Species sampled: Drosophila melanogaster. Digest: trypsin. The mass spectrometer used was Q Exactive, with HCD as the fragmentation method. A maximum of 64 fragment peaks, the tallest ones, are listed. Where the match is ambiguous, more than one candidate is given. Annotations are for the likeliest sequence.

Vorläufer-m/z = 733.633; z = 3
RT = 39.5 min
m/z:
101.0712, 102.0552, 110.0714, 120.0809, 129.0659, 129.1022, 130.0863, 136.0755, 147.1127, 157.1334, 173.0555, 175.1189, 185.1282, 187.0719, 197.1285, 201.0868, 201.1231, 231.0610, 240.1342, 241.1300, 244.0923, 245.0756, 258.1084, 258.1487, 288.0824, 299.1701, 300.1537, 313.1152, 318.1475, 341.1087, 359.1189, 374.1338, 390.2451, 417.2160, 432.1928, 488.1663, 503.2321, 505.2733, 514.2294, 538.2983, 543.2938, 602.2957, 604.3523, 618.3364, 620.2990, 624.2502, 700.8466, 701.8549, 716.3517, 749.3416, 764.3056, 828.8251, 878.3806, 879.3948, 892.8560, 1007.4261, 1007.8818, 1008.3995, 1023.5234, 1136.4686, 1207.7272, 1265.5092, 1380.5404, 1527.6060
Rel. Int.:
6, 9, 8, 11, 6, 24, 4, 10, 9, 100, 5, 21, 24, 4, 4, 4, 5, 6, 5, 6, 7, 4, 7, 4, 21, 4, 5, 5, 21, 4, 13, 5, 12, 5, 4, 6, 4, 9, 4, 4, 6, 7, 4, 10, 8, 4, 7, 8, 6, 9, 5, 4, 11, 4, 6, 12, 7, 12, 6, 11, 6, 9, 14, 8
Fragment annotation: 175.1189 y1, 390.2451 y3, 505.2733 y4, 620.2990 y5, 749.3416 y6, 878.3806 y7, 1007.4261 y8, 1136.4686 y9, 1265.5092 y10, 1380.5404 y11, 1527.6060 y12, 764.3056 y12^2, 828.8251 y13^2, 892.8560 y15^2, 1007.8818 y17^2, 185.1282 b2, 300.1537 b3, 624.2502 y10-H2O^2, 157.1334 a2, 101.0712 internal GA-CO, 129.0659 internal GA, 173.0555 internal DG, 201.0868 internal AE, 231.0610 internal DD, 244.0923 internal DGA, 245.0756 internal DE, 258.1084 internal GAE, 288.0824 internal DDG, 359.1189 internal DDGA, 102.0552 imm. E, 120.0809 imm. F
First choice: AIDDGAEFDEEEEEDDSKR
Estimated probability: 99%
Modifications: none
Elemental formula: C88H131N23O43
Share of listed intensity explained: 63%
Order not fixed by the main ion series: A1-I2, G5-A6, S17-K18